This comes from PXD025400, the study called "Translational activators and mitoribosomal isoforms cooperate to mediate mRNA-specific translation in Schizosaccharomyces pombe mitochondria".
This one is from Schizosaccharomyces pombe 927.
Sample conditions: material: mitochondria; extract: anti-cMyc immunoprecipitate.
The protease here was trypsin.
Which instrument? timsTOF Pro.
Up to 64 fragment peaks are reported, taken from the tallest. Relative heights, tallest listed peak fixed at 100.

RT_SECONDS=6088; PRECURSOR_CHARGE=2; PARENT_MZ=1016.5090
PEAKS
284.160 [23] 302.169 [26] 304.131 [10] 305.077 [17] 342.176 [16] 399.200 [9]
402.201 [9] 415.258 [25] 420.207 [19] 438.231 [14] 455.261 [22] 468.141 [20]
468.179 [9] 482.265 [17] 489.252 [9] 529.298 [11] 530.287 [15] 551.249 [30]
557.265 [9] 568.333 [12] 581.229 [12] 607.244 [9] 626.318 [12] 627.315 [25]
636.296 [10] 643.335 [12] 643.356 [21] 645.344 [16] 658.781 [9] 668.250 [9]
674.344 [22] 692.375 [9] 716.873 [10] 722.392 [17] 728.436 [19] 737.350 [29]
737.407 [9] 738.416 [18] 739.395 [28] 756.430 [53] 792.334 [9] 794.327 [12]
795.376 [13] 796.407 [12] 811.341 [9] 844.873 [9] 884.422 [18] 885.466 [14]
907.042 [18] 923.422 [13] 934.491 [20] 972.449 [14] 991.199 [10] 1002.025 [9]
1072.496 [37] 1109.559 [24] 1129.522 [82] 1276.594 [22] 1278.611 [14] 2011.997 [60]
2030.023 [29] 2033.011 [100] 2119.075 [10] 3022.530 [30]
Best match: STLLNNLFGTSFSVMDASK, probability 99%
Modifications: none
Monoisotopic mass: 2030.9983 Da
Precursor mass error: +2.5 ppm
Explained intensity: 41%
Precursor neutral mass: 2031.003 Da
Matched peaks: 420.207 y4 | 551.249 y5 | 737.350 y7 | 884.422 y8 | 1072.496 y10 | 1129.522 y11 | 1276.594 y12 | 302.169 b3 | 415.258 b4 | 529.298 b5 | 643.335 b6 | 756.430 b7 | 402.201 y4-H2O | 284.160 b3-H2O | 626.318 b6-NH3 | 738.416 b7-H2O | 739.395 b7-NH3 | 885.466 b8-H2O | 1278.611 b12-NH3 | 342.176 int LNN | 455.261 int LLNN